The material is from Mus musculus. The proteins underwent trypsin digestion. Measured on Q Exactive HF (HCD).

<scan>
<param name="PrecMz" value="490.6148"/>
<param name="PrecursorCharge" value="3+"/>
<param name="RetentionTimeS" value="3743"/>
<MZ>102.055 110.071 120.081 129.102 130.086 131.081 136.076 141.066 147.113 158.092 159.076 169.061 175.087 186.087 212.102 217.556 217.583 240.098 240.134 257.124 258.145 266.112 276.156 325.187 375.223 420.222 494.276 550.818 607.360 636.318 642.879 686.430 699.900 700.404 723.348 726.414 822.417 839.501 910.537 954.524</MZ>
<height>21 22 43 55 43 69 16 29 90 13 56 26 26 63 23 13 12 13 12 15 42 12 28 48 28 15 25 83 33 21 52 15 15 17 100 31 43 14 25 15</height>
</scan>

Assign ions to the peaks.
immonium E 102.06
y1-H2O 129.10
y1-NH3 130.09
y1 147.11
a2 158.09
b2-NH3 169.06
b2 186.09
b3-NH3 240.10
b3 257.12
y2-H2O 258.15
y2 276.16
y3 375.22
y8++ 494.28
y9++ 550.82
y10++ 607.36
y11++ 642.88
y12++ 699.90
y12++ isotope 700.40

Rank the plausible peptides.
ANALLIREVDVEK (firm, 99%)